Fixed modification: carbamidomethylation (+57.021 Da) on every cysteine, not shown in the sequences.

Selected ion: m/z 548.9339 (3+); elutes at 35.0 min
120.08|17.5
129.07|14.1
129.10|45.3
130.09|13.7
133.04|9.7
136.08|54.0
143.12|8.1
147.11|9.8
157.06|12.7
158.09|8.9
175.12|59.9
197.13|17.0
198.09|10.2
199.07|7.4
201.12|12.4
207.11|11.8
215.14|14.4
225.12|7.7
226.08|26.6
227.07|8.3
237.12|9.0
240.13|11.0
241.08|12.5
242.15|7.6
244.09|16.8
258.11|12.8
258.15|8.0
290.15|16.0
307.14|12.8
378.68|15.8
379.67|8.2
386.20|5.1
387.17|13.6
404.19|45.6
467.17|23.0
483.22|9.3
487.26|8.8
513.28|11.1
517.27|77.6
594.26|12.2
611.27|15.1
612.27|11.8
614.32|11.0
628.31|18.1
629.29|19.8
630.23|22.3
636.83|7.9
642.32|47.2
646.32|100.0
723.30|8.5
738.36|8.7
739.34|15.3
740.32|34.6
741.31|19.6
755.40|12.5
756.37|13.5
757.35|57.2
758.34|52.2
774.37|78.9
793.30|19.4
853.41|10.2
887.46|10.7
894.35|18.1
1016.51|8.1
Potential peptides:
- [Acetyl]-SNEKQELQELNDR - 0.90
PTMs: acetylation on the N-terminus | Bond coverage: 10 of 12 | Order not fixed by the main ion series: S1-N2, K4-Q5
Fragment ions: 175.12 (y(1) +R), 290.15 (y(2) +D), 404.19 (y(3) +N), 517.27 (y(4) +L), 646.32 (y(5) +E), 774.37 (y(6) +Q), 887.46 (y(7) +L), 1016.51 (y(8) +E), 636.83 (y(10)^2 +KQ), 244.09 (b(2) +[Acetyl]-SN), 629.29 (b(5) +EKQ), 758.34 (b(6) +E), 379.67 (b(6)^2), 158.09 (y(1)-17), 387.17 (y(3)-17), 628.31 (y(5)-18), 757.35 (y(6)-17), 378.68 (y(6)-18^2), 226.08 (b(2)-18), 227.07 (b(2)-17), 483.22 (b(4)-18), 611.27 (b(5)-18), 740.32 (b(6)-18), 741.31 (b(6)-17), 853.41 (b(7)-18), 240.13 (int EK-18), 242.15 (int LQ), 258.11 (int QE), 258.15 (int EK), 386.20 (int EKQ)

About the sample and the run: Species listed for the study: Homo sapiens and Mus musculus. The sample: strain: hiPSC-derived induced neurons; material: induced neurons; time: 3 weeks; extract: postsynaptic density fraction. The sample was digested using trypsin. MS/MS on Q Exactive, fragmentation by HCD.